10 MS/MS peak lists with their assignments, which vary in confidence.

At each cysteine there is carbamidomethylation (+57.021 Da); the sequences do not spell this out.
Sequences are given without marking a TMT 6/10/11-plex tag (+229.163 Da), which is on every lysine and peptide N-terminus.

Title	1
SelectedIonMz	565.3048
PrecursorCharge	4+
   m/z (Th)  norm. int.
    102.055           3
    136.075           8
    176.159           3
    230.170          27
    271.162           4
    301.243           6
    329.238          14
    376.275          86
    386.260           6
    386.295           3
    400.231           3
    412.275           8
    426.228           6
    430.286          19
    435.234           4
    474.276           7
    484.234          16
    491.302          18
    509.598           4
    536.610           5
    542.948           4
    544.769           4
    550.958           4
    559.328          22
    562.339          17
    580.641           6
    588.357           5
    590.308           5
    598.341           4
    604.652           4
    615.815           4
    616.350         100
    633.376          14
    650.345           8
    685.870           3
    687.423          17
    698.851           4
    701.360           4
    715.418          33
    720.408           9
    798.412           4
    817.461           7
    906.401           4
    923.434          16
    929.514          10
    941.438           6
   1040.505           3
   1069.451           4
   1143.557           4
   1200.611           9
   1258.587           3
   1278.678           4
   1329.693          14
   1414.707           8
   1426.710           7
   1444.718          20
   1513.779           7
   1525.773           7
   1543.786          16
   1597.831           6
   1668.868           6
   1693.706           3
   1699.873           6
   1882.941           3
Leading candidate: unidentified

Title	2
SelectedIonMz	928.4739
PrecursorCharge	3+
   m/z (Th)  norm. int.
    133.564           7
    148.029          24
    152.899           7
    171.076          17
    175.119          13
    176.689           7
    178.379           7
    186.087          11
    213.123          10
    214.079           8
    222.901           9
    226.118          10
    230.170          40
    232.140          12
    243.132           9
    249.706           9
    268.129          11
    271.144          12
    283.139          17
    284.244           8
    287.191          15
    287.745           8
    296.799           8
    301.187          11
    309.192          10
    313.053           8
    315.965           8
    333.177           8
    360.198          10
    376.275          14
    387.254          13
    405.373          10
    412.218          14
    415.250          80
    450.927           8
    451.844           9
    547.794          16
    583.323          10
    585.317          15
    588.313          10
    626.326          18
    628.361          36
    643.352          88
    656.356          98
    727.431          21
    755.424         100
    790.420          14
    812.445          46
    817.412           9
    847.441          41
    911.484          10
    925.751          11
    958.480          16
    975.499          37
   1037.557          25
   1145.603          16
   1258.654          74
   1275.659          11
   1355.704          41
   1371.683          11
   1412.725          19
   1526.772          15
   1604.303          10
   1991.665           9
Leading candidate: GQP(ox)GAVGPQGYNGPP(ox)GLQGFP(ox)GLQGR, 75%
Matched peaks: y1 175.119; y2 232.140; y3 360.198; y6 643.352; y7 790.420; y8 847.441; y9 975.499; y11 1145.603; y12 1258.654; y13 1355.704; y14 1412.725; y15 1526.772; b1 287.191; b2 415.250; b4 585.317; b5 656.356; b6 755.424; b7 812.445; b9 1037.557; b12 1371.683; y6-NH3 626.326; y9-NH3 958.480; a2 387.254; a5 628.361; a6 727.431; int. P(ox)G 171.076; int. QG 186.087; int. PQ 226.118; int. GPP(ox) 268.129; int. GPQ 283.139; int. P(ox)GLQ 412.218; cleaved tag 230.170

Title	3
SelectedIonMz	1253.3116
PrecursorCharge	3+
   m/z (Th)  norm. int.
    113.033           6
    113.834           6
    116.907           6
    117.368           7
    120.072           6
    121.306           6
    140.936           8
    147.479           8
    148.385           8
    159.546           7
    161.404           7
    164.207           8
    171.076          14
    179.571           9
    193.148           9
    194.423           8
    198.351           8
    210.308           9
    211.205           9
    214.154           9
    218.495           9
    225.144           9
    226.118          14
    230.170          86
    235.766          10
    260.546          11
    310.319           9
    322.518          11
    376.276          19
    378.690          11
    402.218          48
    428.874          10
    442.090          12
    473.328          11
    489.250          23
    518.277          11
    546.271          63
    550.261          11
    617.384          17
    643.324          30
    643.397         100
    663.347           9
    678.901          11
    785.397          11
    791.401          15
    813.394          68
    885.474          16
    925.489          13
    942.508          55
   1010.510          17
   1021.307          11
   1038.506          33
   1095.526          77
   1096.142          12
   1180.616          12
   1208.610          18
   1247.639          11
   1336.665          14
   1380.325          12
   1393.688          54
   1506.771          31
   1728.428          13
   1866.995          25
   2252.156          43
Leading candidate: GDSGPP(ox)GPQGLQGIP(ox)GTGGPP(ox)GENGKP(ox)GEP(ox)GPK, 70%
Matched peaks: y1 376.276; y2 473.328; y4 643.397; y7 942.508; y9(2+) 678.901; y13(2+) 885.474; y14 1866.995; y19 2252.156; b2 402.218; b3 489.250; b4 546.271; b5 643.324; b7 813.394; b9 1038.506; b10 1095.526; b11 1208.610; b12 1336.665; b13 1393.688; b14 1506.771; y7-NH3 925.489; a4 518.277; a7 785.397; a9 1010.510; a11 1180.616; precursor-NH3(3+) 1247.639; int. P(ox)G 171.076; int. PQ 226.118; int. PP(ox)GPQG 550.261; cleaved tag 230.170

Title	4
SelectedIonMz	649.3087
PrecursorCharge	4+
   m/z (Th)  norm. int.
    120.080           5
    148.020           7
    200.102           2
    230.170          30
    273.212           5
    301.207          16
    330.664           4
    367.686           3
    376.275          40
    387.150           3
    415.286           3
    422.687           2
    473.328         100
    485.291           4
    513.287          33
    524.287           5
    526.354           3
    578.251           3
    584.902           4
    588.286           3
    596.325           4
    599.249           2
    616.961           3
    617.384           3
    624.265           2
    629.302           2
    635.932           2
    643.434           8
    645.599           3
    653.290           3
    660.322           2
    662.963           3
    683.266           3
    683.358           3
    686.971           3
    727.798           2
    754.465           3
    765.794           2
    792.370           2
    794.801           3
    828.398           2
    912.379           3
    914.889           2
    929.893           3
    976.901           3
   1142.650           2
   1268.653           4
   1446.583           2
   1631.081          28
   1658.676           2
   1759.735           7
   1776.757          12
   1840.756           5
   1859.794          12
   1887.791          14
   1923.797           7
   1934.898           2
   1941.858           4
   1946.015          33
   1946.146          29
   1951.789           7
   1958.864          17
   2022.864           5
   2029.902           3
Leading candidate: APDM(ox)SSSEEFPSFGAQVAPK with a calcium ion in place of two protons (+37.947 Da) (unlocalised), 40%
Matched peaks: y1 376.275; y2 473.328; y4 643.434; y16 1934.898; b1 301.207; b3 513.287; b4 660.322; b16 1951.789; y3-H2O 526.354; y5-NH3 754.465; y13-H2O(2+) 828.398; b4-CH4SO 596.325; b5-CH4SO 683.358; b15-CH4SO 1759.735; b16-CH4SO 1887.791; a1 273.212; a3 485.291; a16 1923.797; int. AQ 200.102; imm. F 120.080; cleaved tag 230.170

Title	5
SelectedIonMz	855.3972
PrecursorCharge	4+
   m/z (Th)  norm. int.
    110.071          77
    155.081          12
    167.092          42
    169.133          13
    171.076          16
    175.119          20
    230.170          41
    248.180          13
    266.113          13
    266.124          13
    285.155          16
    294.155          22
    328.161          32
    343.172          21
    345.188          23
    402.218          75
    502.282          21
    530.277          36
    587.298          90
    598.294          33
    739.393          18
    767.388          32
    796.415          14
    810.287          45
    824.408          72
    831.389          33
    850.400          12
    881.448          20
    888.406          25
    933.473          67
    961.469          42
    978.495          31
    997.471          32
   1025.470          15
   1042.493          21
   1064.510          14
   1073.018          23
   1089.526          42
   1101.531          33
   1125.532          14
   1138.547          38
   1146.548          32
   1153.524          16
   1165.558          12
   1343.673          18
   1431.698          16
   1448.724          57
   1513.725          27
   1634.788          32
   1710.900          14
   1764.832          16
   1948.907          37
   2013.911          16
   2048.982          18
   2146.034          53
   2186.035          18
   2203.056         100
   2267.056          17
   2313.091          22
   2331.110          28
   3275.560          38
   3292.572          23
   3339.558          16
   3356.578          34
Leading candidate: GDQGPM(ox)GHQGPVGQEGEP(ox)GRP(ox)GSP(ox)GLP(ox)GMP(ox)GR, 30%
Matched peaks: y1 175.119; y3 345.188; b2 402.218; b3 530.277; b4 587.298; b6 831.389; b7 888.406; b8 1025.470; b9 1153.524; y3-NH3 328.161; b6-CH4SO 767.388; b7-CH4SO 824.408; b8-CH4SO 961.469; b9-CH4SO 1089.526; b10-CH4SO 1146.548; a3 502.282; a8 997.471; a9 1125.532; int. VGQ 285.155; imm. H 110.071; cleaved tag 230.170

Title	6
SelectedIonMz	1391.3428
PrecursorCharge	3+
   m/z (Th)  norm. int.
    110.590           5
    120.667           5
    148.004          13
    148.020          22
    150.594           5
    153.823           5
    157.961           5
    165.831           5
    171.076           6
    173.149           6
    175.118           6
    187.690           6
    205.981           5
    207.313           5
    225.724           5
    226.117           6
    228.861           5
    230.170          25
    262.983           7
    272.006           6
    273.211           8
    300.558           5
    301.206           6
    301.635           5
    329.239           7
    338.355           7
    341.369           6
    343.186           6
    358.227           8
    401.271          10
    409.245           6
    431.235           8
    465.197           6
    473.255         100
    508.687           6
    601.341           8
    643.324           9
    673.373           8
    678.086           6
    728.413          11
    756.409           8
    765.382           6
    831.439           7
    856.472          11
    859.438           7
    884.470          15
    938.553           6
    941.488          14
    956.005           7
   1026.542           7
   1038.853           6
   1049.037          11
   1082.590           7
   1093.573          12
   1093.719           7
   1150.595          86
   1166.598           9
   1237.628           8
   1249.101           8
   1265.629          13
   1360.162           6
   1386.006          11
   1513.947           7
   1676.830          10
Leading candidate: AGDP(ox)GLQGPAGAP(ox)GEKGEP(ox)GDDGP(ox)SGLDGPP(ox)GPQGLAGQR, 35%
Matched peaks: y1 175.118; y4 431.235; y6 601.341; y11 1093.573; y12 1150.595; y13 1265.629; b1 301.206; b2 358.227; b3 473.255; b5 643.324; b6 756.409; b7 884.470; b8 941.488; b11 1166.598; b12 1237.628; a1 273.211; a6 728.413; a7 856.472; int. P(ox)G 171.076; int. PQ 226.117; int. EKGE 673.373; cleaved tag 230.170

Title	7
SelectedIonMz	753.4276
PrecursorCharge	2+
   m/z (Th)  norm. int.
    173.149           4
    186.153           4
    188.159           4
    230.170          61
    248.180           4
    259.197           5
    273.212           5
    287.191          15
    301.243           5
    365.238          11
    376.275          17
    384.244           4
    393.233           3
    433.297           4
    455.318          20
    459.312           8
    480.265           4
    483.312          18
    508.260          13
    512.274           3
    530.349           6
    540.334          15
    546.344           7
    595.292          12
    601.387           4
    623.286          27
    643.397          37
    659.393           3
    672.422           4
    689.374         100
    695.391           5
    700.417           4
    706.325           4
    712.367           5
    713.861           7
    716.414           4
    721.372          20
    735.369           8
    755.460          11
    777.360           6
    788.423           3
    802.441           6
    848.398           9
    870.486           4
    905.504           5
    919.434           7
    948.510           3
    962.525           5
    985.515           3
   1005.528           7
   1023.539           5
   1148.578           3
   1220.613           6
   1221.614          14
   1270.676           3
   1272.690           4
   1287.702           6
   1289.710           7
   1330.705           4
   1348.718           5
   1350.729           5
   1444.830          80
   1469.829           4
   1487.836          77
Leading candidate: GPVGP(ox)H(ox)GPP(ox)GK, 60%; else GPVGP(ox)HGP(ox)P(ox)GK, 5%
Matched peaks, assuming the first: y1 376.275; y2 433.297; y3 546.344; y4 643.397; y5 700.417; y8 1023.539; y8(2+) 512.274; b1 287.191; b2 384.244; b3 483.312; b4 540.334; b6-H2O 788.423; a1 259.197; a3 455.318; cleaved tag 230.170

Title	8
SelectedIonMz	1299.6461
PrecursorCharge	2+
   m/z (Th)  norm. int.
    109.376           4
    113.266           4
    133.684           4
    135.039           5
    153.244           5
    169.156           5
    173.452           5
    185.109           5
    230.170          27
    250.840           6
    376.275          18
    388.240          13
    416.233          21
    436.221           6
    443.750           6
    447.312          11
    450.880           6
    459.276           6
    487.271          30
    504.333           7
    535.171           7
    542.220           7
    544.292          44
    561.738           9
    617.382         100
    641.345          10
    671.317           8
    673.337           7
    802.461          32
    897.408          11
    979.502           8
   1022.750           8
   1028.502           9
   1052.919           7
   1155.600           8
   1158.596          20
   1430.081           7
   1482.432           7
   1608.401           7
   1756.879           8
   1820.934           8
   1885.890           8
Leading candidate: no peptide assigned

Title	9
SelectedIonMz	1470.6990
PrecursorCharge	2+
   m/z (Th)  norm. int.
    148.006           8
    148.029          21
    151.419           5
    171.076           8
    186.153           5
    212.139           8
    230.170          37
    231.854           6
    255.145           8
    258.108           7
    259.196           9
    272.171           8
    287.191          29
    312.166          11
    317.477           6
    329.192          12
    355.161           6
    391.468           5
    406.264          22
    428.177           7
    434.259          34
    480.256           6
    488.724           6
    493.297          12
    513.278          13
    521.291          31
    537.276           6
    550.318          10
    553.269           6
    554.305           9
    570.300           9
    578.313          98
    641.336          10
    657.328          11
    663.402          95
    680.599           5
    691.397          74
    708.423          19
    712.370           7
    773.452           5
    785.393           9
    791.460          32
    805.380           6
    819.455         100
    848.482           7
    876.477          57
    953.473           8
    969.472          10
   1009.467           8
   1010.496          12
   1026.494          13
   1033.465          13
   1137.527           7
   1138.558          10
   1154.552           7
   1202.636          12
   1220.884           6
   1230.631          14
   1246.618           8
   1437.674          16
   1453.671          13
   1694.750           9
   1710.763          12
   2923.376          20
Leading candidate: GFSGLQGPP(ox)GSP(ox)GSP(ox)GEQGPSGASGP(ox)AGPR, 50%; else GFSGLQGPP(ox)GSP(ox)GSP(ox)GEQGP(ox)SGASGPAGPR, 15%
Matched peaks, assuming the first: y2 272.171; y3 329.192; y5 513.278; y6 570.300; y7 657.328; y9 785.393; y11 969.472; y12 1026.494; y13 1154.552; y16 1453.671; y19 1710.763; b1 287.191; b2 434.259; b3 521.291; b4 578.313; b5 691.397; b6 819.455; b7 876.477; b11 1230.631; y2-NH3 255.145; y3-NH3 312.166; y6-NH3 553.269; y12-NH3 1009.467; y13-NH3 1137.527; a1 259.196; a2 406.264; a3 493.297; a4 550.318; a5 663.402; a6 791.460; a7 848.482; a11 1202.636; int. P(ox)G 171.076; int. EQ 258.108; int. PP(ox)GS 355.161; int. P(ox)GEQ 428.177; cleaved tag 230.170

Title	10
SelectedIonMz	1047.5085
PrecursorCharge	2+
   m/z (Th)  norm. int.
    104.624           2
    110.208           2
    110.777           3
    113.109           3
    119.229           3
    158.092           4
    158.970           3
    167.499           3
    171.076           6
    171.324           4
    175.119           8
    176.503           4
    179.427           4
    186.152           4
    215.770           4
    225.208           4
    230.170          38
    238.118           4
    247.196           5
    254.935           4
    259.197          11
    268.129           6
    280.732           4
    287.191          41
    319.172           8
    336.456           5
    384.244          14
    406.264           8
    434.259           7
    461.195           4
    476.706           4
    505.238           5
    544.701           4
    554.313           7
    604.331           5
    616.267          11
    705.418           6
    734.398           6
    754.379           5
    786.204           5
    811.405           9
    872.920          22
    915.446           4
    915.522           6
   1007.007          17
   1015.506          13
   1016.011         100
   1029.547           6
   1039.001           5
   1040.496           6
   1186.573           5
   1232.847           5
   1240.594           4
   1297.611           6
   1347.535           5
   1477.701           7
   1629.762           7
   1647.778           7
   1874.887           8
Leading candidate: GPP(ox)GP(ox)M(ox)GPP(ox)GLAGPP(ox)GESGR, 10%; else GPP(ox)GPM(ox)GP(ox)P(ox)GLAGPP(ox)GESGR, 10%; else GPP(ox)GPM(ox)GPP(ox)GLAGP(ox)P(ox)GESGR, 10%
Matched peaks, assuming the first: y1 175.119; y3 319.172; y5 505.238; b1 287.191; b2 384.244; b4 554.313; y1-NH3 158.092; a1 259.197; precursor-CH4SO(2+) 1015.506; precursor-NH3(2+) 1039.001; cleaved tag 230.170

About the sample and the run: The sample derives from Mus musculus. Ex vivo enhanced RNA interactome capture (eRIC) was used to define the RNA-bound proteomes of mouse brain, kidney and liver, comparing UV-crosslinked organ cryosections with non-crosslinked controls and with the total proteome input. Proteolysis was carried out with trypsin. MS used: Orbitrap Fusion Lumos.